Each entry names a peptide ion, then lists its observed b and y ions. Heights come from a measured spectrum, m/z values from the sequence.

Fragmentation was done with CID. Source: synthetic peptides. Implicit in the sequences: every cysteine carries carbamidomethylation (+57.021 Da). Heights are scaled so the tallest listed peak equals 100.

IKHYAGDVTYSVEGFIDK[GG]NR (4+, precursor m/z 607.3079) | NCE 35
175.119 2 y_1
205.120 11 b_5^3+
242.186 3 b_2
266.154 6 y_3^2+
271.658 5 b_4^2+
289.162 11 y_2
295.492 1 b_8^3+
302.831 1 y_6^3+
307.176 1 b_5^2+
321.838 2 y_7^3+
323.667 8 y_4^2+
329.175 1 b_9^3+
364.853 1 y_8^3+
379.245 3 b_3
380.209 27 y_5^2+
383.529 1 b_10^3+
393.201 23 b_7^2+
397.875 1 y_9^3+
412.540 3 b_11^3+
426.886 3 y_10^3+
442.735 36 b_8^2+
445.563 2 b_12^3+
453.743 12 y_6^2+
481.241 9 y_11^3+
482.254 23 y_7^2+
488.577 6 b_13^3+
493.259 46 b_9^2+
507.584 12 b_14^3+
514.923 9 y_12^3+
531.300 20 y_3
546.775 18 y_8^2+
556.607 12 b_15^3+
574.790 40 b_10^2+
586.288 10 y_14^3+
594.302 18 b_16^3+
596.309 41 y_9^2+
613.346 3 b_5
618.306 21 b_11^2+
628.974 9 y_16^3+
632.644 6 b_17^3+
639.826 48 y_10^2+
646.327 100 y_4
667.841 40 b_12^2+
670.367 7 b_6
683.329 6 y_17^3+
713.357 8 b_18^3+
721.357 52 y_11^2+
729.015 14 y_18^3+
732.362 27 b_13^2+
751.371 2 b_19^3+
759.411 44 y_5
760.873 86 b_14^2+
771.713 6 y_19^3+
771.881 71 y_12^2+
785.394 9 b_7
821.415 12 y_13^2+
834.407 72 b_15^2+
878.929 1 y_14^2+
884.462 15 b_8
890.949 11 b_16^2+
906.479 6 y_6
907.439 10 y_15^2+
948.462 8 b_17^2+
963.501 12 y_7
985.510 6 b_9
1069.531 3 b_18^2+
1092.543 4 y_8

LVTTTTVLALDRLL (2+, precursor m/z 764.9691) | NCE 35
245.186 3 y_2
401.287 3 y_3
516.303 12 b_5
617.350 2 b_6
629.398 15 y_5
642.880 100 b_12^2+
658.893 3 y_12^2+
699.422 36 b_13^2+
700.435 18 y_6
708.427 8 y_13^2+
716.419 5 b_7
813.519 16 y_7
829.503 4 b_8
900.540 4 b_9
912.588 4 y_8
1013.624 9 b_10
1114.683 2 y_10
1128.651 3 b_11
1284.752 22 b_12
1316.778 3 y_12
1397.836 1 b_13

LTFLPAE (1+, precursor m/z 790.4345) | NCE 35
316.150 100 y_3
362.207 12 b_3
429.234 11 y_4
475.292 35 b_4
572.344 6 b_5
576.303 7 y_5
643.381 24 b_6
677.350 8 y_6

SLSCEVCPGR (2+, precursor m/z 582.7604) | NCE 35
175.119 3 y_1
201.123 8 b_2
232.140 2 y_2
288.155 5 b_3
329.193 90 y_3
439.186 9 y_7^2+
448.186 4 b_4
482.702 100 y_8^2+
489.224 97 y_4
539.244 3 y_9^2+
588.292 24 y_5
676.297 33 b_6
717.335 26 y_6
836.328 54 b_7
877.365 20 y_7
933.380 2 b_8
964.398 48 y_8
990.402 4 b_9